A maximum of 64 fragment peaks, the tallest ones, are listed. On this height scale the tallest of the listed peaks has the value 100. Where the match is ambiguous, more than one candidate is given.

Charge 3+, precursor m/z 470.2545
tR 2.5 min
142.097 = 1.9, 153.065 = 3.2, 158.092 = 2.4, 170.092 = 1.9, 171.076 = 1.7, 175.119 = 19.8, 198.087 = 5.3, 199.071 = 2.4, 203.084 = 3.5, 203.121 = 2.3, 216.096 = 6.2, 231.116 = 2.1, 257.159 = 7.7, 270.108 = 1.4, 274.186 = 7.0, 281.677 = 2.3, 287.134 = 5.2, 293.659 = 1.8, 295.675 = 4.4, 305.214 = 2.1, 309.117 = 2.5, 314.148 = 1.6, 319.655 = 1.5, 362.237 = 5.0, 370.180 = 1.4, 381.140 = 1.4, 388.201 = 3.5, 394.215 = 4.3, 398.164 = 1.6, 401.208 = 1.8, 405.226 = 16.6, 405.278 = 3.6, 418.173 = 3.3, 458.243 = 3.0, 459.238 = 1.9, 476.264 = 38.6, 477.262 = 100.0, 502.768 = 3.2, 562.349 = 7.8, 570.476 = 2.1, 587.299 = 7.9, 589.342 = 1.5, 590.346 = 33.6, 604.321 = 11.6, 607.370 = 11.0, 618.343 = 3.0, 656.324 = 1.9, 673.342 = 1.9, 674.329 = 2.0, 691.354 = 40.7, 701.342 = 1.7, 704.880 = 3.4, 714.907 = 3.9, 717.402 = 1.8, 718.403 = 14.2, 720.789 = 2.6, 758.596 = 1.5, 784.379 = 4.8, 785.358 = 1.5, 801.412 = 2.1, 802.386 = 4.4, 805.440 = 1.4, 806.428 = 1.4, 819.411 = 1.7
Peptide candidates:
1) [+304.2071]-GDLQSQAMVR (prob. 0.99)
Modified residues: a TMTpro tag on the N-terminus | Molecular formula: C52[13C]7H102N16[15N]2O19S | Matched intensity: 82% | Bond coverage: 9 of 9 | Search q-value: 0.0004 | Protein: Collagen alpha-1(XIV) chain (COL14A1, Q05707) | Protein positions: 1608-1617 | Organism: Homo sapiens | Measured neutral mass: 1407.742 Da
Matched peaks:
142.097 = 1.9 [?], 153.065 = 3.2 [?], 158.092 = 2.4 [y(1)-17], 170.092 = 1.9 [?], 171.076 = 1.7 [?], 175.119 = 19.8 [y(1)], 198.087 = 5.3 [internal QS-18], 199.071 = 2.4 [?], 203.084 = 3.5 [internal AM], 203.121 = 2.3 [internal MV-28], 216.096 = 6.2 [internal QS], 231.116 = 2.1 [internal MV], 257.159 = 7.7 [y(2)-17], 270.108 = 1.4 [?], 274.186 = 7.0 [y(2)], 281.677 = 2.3 [?], 287.134 = 5.2 [internal SQA], 293.659 = 1.8 [?], 295.675 = 4.4 [?], 305.214 = 2.1 [intact tag], 309.117 = 2.5 [?], 314.148 = 1.6 [?], 319.655 = 1.5 [?], 362.237 = 5.0 [b(1)], 370.180 = 1.4 [?], 381.140 = 1.4 [?], 388.201 = 3.5 [y(3)-17], 394.215 = 4.3 [?], 398.164 = 1.6 [?], 401.208 = 1.8 [y(7)-18^2], 405.226 = 16.6 [y(3)], 405.278 = 3.6 [?], 418.173 = 3.3 [internal SQAM], 458.243 = 3.0 [y(8)-17^2], 459.238 = 1.9 [y(4)-17], 476.264 = 38.6 [y(4)], 477.262 = 100.0 [b(2)], 502.768 = 3.2 [?], 562.349 = 7.8 [a(3)], 570.476 = 2.1 [?], 587.299 = 7.9 [y(5)-17], 589.342 = 1.5 [?], 590.346 = 33.6 [b(3)], 604.321 = 11.6 [y(5)], 607.370 = 11.0 [?], 618.343 = 3.0 [?], 656.324 = 1.9 [?], 673.342 = 1.9 [y(6)-18], 674.329 = 2.0 [y(6)-17], 691.354 = 40.7 [y(6)], 701.342 = 1.7 [?], 704.880 = 3.4 [prec^2], 714.907 = 3.9 [?], 717.402 = 1.8 [?], 718.403 = 14.2 [b(4)], 720.789 = 2.6 [?], 758.596 = 1.5 [?], 784.379 = 4.8 [?], 785.358 = 1.5 [?], 801.412 = 2.1 [y(7)-18], 802.386 = 4.4 [y(7)-17], 805.440 = 1.4 [b(5)], 806.428 = 1.4 [?], 819.411 = 1.7 [y(7)]

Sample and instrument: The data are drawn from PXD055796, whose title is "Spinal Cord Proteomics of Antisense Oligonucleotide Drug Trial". Origin (species): Homo sapiens. The sample: run type: fraction series; material: spinal cord tissue; extract: high-pH reversed-phase peptide fraction; fraction: 62. The proteins underwent trypsin digestion. MS/MS on Orbitrap Astral, fragmentation by HCD.